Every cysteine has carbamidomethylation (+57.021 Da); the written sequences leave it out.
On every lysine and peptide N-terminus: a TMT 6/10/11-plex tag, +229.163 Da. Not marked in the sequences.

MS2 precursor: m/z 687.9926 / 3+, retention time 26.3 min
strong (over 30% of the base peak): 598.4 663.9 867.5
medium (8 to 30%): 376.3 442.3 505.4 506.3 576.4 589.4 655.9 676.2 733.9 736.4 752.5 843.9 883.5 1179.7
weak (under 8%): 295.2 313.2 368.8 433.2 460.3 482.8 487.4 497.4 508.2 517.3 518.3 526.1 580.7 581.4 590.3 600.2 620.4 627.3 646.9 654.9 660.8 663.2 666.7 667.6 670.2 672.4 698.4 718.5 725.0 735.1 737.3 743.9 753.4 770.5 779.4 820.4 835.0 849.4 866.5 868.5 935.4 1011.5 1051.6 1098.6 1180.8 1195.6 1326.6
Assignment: SSNAYDPSQM[Oxidation]CAEK
Confidence: 99%
Molecular formula: C79[13C]8H138N20[15N]2O31S2; Explained intensity: 84%; Bonds covered: 10 of 13; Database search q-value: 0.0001; Source protein: Bromodomain adjacent to zinc finger domain protein 1A (BAZ1A, Q9NRL2); Species: Homo sapiens
Ions assigned: y4 2+ (368.8), y1 (376.3), y5 2+ (442.3), b7 2+ (482.8), y2 (505.4), y2 iso1 (506.3), b8-H2O 2+ (517.3), y3 (576.4), b9-H2O 2+ (581.4), b4 (589.4), y8 2+ (598.4), y9-H2O 2+ (646.9), b10-H2O 2+ (654.9), y9 2+ (655.9), b10 2+ (663.9), y4 (736.4), b11 2+ (743.9), b5 (752.5), b5 iso1 (753.4), b12-H2O 2+ (770.5), b12 2+ (779.4), b13-H2O 2+ (835.0), b13 2+ (843.9), b6 (867.5), b6 iso1 (868.5), y5 (883.5), b8 (1051.6), y7 (1098.6), b9 (1179.7), b9 iso1 (1180.8), y8 (1195.6), b10 (1326.6)

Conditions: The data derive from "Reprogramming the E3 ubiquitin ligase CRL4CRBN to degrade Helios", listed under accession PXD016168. Taxon: Homo sapiens. Cleavage enzyme: trypsin. Fragment spectra were generated by CID and measured on Orbitrap Fusion Lumos. Low-resolution MS/MS; allow 0.5 m/z on fragment masses.